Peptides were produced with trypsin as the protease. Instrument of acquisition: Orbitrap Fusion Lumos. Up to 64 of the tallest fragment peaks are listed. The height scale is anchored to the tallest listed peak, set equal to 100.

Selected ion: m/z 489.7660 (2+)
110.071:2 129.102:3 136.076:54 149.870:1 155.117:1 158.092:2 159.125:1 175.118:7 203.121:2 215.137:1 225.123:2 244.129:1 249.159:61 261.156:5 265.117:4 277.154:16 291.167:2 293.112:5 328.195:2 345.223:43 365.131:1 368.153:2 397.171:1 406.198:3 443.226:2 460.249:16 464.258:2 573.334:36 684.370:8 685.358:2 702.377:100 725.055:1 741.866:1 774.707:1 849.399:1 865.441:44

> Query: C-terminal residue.
Residue: arginine (R).

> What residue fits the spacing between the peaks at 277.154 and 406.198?
The gap amounts to 129.044; the matching residue is glutamate (E) at residue mass 129.043.

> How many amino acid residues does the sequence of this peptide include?
It contains 8 residues.

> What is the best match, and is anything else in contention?
LYELDGLR, probability 99%

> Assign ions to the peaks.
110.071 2 unknown
129.102 3 unknown
136.076 54 Y immonium
149.870 1 unknown
155.117 1 unknown
158.092 2 y1-NH3
159.125 1 unknown
175.118 7 y1
203.121 2 unknown
215.137 1 unknown
225.123 2 unknown
244.129 1 unknown
249.159 61 a2
261.156 5 unknown
265.117 4 internal YE-CO
277.154 16 b2
291.167 2 unknown
293.112 5 internal YE
328.195 2 y3-NH3
345.223 43 y3
365.131 1 unknown
368.153 2 unknown
397.171 1 unknown
406.198 3 b3
443.226 2 y4-NH3
460.249 16 y4
464.258 2 unknown
573.334 36 y5
684.370 8 y6-H2O
685.358 2 unknown
702.377 100 y6
725.055 1 unknown
741.866 1 unknown
774.707 1 unknown
849.399 1 unknown
865.441 44 y7

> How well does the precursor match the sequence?
The computed m/z is 489.7664; the error is therefore -0.8 ppm.

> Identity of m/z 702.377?
Identity of m/z 702.377: y6 - the last 6 residues (ELDGLR), charge 1+.

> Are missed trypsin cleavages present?
No missed cleavages.

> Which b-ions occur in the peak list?
b2 and b3.